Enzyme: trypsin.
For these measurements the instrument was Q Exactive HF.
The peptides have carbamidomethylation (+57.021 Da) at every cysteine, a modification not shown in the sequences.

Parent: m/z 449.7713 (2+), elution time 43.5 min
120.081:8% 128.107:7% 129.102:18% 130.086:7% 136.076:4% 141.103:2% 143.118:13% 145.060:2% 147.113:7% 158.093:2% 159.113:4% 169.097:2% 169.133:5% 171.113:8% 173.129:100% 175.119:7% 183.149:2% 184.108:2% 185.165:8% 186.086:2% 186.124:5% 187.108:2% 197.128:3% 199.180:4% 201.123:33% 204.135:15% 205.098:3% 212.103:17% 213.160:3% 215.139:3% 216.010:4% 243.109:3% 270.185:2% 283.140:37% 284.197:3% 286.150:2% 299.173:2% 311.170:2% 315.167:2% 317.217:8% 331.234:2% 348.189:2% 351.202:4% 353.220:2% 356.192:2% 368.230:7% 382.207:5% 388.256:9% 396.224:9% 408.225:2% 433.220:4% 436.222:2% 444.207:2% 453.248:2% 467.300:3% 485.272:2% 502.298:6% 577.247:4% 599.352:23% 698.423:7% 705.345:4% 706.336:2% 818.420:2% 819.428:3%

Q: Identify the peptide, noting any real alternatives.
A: SIVPNALGK (0.99)

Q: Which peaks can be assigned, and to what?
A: y1-H2O = 129.102, y1-NH3 = 130.086, internal LG-CO = 143.118, y1 = 147.113, internal NA-CO = 158.093, internal VP-CO = 169.133, internal LG = 171.113, a2 = 173.129, internal PN-CO = 184.108, internal IV-CO = 185.165, internal NA = 186.086, y2-H2O = 186.124, y2-NH3 = 187.108, internal VP = 197.128, b2 = 201.123, y2 = 204.135, internal PN = 212.103, internal IV = 213.160, internal PNA = 283.140, internal NAL = 299.173, internal VPN = 311.170, y3 = 317.217, internal NALG = 356.192, internal VPNA = 382.207, y4 = 388.256, internal PNAL = 396.224, internal PNALG = 453.248, y5-NH3 = 485.272, y5 = 502.298, y6 = 599.352, y7 = 698.423

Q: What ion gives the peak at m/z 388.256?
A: Peak m/z 388.256 -> y4: the last 4 residues (ALGK), charge 1+.

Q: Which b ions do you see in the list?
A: b2.

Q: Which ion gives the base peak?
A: What appears at m/z 173.129 is a2, namely the first 2 residues (SI), charge 1+, minus CO.

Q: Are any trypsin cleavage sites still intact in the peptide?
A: No.